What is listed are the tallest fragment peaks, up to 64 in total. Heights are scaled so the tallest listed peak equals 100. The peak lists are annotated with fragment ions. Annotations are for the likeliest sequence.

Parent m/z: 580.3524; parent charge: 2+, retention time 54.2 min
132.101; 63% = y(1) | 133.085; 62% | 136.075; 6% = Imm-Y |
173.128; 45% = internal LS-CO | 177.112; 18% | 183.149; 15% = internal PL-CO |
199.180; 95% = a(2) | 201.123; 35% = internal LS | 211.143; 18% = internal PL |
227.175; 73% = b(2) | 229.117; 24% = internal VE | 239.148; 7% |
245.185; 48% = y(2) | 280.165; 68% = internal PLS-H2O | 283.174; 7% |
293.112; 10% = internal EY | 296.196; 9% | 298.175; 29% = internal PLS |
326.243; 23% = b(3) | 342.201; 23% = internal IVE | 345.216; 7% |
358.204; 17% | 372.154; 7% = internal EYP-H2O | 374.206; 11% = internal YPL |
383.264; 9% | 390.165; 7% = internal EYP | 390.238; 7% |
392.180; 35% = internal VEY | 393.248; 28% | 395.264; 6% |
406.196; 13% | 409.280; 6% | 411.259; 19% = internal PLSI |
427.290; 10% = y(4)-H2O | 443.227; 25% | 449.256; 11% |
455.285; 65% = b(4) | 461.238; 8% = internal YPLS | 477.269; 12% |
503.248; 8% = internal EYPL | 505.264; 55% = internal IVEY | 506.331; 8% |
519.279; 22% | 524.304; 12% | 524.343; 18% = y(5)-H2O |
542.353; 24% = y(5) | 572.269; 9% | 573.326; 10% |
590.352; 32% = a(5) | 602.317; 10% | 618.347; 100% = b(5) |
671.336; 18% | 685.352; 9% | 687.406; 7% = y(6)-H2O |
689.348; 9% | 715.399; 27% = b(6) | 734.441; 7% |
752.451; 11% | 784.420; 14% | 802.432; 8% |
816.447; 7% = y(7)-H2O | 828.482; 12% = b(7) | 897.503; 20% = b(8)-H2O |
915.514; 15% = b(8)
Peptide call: LIVEYPLSIL 99%
Formula: C57H94N10O15
Theoretical neutral mass: 1158.6900 Da
Intensity explained: 73%
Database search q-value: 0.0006
Neutral mass: 1158.690 Da
Order not fixed by the main ion series: none

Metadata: The sample was digested using trypsin. How were the spectra acquired? On Orbitrap Fusion Lumos, using HCD.